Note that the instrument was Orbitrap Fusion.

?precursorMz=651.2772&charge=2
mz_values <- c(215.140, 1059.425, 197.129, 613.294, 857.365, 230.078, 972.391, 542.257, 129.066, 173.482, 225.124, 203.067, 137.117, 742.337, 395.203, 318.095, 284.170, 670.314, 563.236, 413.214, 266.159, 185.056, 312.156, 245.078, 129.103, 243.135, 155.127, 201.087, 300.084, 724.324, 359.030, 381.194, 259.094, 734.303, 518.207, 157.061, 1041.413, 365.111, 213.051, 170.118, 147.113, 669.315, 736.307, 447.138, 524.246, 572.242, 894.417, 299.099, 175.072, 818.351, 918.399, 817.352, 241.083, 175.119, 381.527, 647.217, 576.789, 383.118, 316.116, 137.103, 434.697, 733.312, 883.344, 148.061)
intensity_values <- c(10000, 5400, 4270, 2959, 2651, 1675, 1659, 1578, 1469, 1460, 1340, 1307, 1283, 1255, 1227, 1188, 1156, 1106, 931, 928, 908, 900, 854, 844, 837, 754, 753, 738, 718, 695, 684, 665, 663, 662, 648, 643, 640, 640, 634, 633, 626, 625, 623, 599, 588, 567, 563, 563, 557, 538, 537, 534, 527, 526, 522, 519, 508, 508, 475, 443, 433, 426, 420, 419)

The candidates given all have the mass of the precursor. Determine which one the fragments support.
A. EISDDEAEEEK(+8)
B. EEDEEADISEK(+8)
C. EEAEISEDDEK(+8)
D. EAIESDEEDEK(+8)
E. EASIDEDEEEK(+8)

A = EISDDEAEEEK(+8). Tally of matched b and y ions: 10 for A, 3 for B, 5 for C, 3 for D and 5 for E.

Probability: 99%
Labelled peaks:
ion	m/z
a2	215.14
y9	1059.43
y5	613.29
y7	857.37
y8	972.39
y4	542.26
b2-H2O	225.12
int(SD)	203.07
y1-H2O	137.12
y6	742.34
y3-H2O	395.20
int(SDD)	318.10
y2	284.17
y3	413.21
y2-H2O	266.16
int(SD-H2O)	185.06
b3-H2O	312.16
int(DE)	245.08
b2	243.14
y1	155.13
int(EA)	201.09
int(SDD-H2O)	300.08
y6-H2O	724.32
int(EE)	259.09
y9-H2O	1041.41
int(SDDE)	447.14
y4-H2O	524.25
int(SD-CO)	175.07
int(EE-H2O)	241.08
int(DEA)	316.12